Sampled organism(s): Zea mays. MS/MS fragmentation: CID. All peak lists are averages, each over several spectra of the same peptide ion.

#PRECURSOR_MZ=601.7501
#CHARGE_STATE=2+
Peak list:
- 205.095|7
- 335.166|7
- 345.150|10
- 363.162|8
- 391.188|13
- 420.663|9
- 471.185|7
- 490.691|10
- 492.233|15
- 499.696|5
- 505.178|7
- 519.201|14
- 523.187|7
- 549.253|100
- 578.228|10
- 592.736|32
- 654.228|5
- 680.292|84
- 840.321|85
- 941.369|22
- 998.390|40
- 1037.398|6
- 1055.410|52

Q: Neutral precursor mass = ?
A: The m/z less the proton mass (1.00728), all multiplied by 2, is 1201.486 Da.

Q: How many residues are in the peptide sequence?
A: It contains 11 residues.

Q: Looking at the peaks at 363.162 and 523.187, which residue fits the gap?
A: Here the gap is 160.025, a match for cysteine (C) with carbamidomethylation with its residue mass of 160.031.

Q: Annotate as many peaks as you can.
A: 391.188 y3 +SER, 492.233 y4 +T, 549.253 y5 +G, 680.292 y6 +M, 840.321 y7 +C[Carbamidomethyl], 420.663 y7(2+), 941.369 y8 +T, 471.185 y8(2+), 998.390 y9 +G, 499.696 y9(2+), 1055.410 y10 +G, 205.095 b2 +FG, 363.162 b4 +GT, 523.187 b5 +C[Carbamidomethyl], 654.228 b6 +M, 490.691 y9-H2O(2+), 1037.398 y10-H2O, 519.201 y10-H2O(2+), 345.150 b4-H2O, 505.178 b5-H2O, 335.166 a4, 592.736 precursor-H2O(2+)

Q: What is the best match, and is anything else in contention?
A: FGGTC[Carbamidomethyl]MGTSER
Confidence in the match: 99%